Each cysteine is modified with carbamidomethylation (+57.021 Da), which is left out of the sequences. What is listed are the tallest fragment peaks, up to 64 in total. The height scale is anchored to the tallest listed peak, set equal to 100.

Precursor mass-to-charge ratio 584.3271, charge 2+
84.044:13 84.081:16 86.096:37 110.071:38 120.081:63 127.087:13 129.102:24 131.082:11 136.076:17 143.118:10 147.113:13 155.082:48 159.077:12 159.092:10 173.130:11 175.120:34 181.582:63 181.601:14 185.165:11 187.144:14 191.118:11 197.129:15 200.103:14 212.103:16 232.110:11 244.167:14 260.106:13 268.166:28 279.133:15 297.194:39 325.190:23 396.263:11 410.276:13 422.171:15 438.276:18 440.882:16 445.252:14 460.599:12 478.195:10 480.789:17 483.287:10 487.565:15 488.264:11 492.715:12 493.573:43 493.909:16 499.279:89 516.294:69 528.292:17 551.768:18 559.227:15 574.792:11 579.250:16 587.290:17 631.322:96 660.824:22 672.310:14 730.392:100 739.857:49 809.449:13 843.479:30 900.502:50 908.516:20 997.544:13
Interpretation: LGPGLVDAAQAR
Confidence: 0.99
Competing matches: none
PTMs: none; Molecular formula: C50H86N16O16; Calculated monoisotopic mass: 1166.6408 Da; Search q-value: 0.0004; Protein: Amine oxidase [copper-containing] 3 (AOC3, Q16853); Species: Homo sapiens; Observed mass: 1166.640 Da
Peak identities:
84.044 13 imm Q-NH3
84.081 16 ?
86.096 37 imm L/I
110.071 38 ?
120.081 63 ?
127.087 13 ?
129.102 24 ?
131.082 11 ?
136.076 17 ?
143.118 10 a2
147.113 13 ?
155.082 48 ?
159.077 12 ?
159.092 10 ?
173.130 11 ?
175.120 34 y1
181.582 63 ?
181.601 14 ?
185.165 11 ?
187.144 14 ?
191.118 11 ?
197.129 15 ?
200.103 14 ?
212.103 16 GPG internal
232.110 11 ?
244.167 14 ?
260.106 13 ?
268.166 28 b3
279.133 15 ?
297.194 39 a4
325.190 23 b4
396.263 11 ?
410.276 13 ?
422.171 15 ?
438.276 18 b5
440.882 16 ?
445.252 14 y4
460.599 12 ?
478.195 10 ?
480.789 17 ?
483.287 10 ?
487.565 15 ?
488.264 11 ?
492.715 12 ?
493.573 43 ?
493.909 16 ?
499.279 89 y10++
516.294 69 y5
528.292 17 ?
551.768 18 ?
559.227 15 ?
574.792 11 ?
579.250 16 ?
587.290 17 ?
631.322 96 y6
660.824 22 ?
672.310 14 ?
730.392 100 y7
739.857 49 ?
809.449 13 ?
843.479 30 y8
900.502 50 y9
908.516 20 ?
997.544 13 y10

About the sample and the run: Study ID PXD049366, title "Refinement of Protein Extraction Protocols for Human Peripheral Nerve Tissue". Species: Homo sapiens. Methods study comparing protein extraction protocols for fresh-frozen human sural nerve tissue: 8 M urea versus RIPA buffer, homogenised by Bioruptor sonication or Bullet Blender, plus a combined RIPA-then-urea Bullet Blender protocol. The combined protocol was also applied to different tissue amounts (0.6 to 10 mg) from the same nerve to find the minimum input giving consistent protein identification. Recorded for this sample: material: sural nerve tissue, fresh frozen; extract: RIPA buffer, Bullet Blender. The peptides result from digestion with trypsin. Measured on Orbitrap Eclipse (HCD).